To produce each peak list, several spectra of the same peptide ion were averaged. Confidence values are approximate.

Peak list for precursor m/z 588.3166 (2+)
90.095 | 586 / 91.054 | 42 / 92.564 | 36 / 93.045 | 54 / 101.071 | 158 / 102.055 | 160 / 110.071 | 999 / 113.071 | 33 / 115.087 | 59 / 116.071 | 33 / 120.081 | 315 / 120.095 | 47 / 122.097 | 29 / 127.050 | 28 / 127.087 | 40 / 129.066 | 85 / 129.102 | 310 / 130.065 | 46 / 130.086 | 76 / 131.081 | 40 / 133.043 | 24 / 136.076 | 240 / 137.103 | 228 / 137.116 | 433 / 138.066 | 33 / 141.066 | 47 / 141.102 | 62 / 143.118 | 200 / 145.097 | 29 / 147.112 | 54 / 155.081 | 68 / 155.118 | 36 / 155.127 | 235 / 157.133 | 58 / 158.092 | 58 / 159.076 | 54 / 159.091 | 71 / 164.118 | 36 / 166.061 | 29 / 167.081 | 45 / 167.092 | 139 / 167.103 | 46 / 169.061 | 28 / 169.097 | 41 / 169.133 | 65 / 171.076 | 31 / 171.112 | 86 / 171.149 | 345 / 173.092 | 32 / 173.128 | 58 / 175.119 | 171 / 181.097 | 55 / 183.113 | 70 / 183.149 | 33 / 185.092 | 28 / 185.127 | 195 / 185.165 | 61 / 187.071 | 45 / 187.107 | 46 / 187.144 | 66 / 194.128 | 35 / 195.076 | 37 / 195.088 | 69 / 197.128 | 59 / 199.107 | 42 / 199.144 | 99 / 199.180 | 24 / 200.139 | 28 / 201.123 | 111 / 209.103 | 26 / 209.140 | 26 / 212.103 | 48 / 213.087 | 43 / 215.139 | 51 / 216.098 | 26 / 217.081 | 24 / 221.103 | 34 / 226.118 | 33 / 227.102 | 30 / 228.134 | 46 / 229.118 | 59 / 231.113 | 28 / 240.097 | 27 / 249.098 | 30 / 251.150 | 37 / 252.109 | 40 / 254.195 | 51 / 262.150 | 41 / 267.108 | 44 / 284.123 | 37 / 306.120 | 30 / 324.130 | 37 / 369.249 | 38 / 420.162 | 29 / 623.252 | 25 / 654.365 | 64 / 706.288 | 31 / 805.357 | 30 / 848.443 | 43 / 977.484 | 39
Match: VVEGHNNATVK(+8.01)
Match probability: 0.99
Alternatives: none found
Calculated mass: 1174.6186 Da | Intensity explained: 30% | Cleavages seen: 5 of 10 | Source protein: Molybdate-binding protein ModA (modA, P37329) | Organism: Escherichia coli
Identified fragments:
ion	m/z
immonium E	102.055
immonium H	110.071
y1-H2O	137.116
y1	155.127
a2	171.149
b2	199.144
y2	254.195
y5-NH3²⁺	262.150
internal EGH-H2O	306.120
internal EGH	324.130
y6	654.365
y8	848.443
y9	977.484

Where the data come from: The sample was obtained from Escherichia coli. Precursor fragmentation: HCD.